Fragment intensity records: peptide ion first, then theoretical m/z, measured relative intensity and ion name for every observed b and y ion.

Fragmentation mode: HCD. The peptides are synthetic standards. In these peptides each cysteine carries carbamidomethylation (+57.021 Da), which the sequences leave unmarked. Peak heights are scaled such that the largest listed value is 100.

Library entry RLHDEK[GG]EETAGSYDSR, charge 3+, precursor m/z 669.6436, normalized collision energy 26
262.1510 55 y2
270.1924 11 b2
447.2330 28 b6²⁺
511.7543 47 b7²⁺
522.2783 24 b4
540.2413 8 y4
576.2756 73 b8²⁺
626.7994 52 b9²⁺
651.3209 27 b5
662.3180 100 b10²⁺
684.2947 100 y6
690.8287 21 b11²⁺
734.3448 16 b12²⁺
743.3262 10 y12²⁺
755.3318 76 y7
856.3795 72 y8
873.3899 84 b14²⁺
893.4588 9 b6
985.4221 32 y9
1022.5014 10 b7

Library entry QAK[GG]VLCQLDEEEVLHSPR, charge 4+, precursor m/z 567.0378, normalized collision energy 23
200.1030 2 b2
248.6350 1 y4²⁺
272.1717 1 y2
327.7003 5 b5²⁺
354.7112 1 y6²⁺
359.2037 4 y3
407.7156 7 b6²⁺
419.2325 2 y7²⁺
441.8895 5 y11³⁺
471.7449 7 b7²⁺
483.7538 7 y8²⁺
484.5757 5 y12³⁺
496.2627 7 y4
528.2869 4 b8²⁺
537.9193 15 y13³⁺
548.2751 19 y9²⁺
575.6139 8 y14³⁺
585.8004 2 b9²⁺
605.7886 100 y10²⁺
609.3467 3 y5
654.3933 3 b5
662.3306 73 y11²⁺
689.3494 12 y16³⁺
708.4152 1 y6
713.0284 4 y17³⁺
726.3599 40 y12²⁺
806.3752 17 y13²⁺
814.4240 2 b6
862.9172 4 y14²⁺
942.4825 2 b7

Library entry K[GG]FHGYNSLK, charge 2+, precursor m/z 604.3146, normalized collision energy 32
147.1128 79 y1
260.1969 21 y2
390.2136 25 b2
409.7114 28 y7²⁺
461.2718 12 y4
474.7198 26 b7²⁺
527.2725 34 b3
624.3351 14 y5
681.3566 65 y6
747.3573 17 b5
818.4155 100 y7
861.4002 25 b6
948.4323 62 b7
965.4839 32 y8
1061.5164 34 b8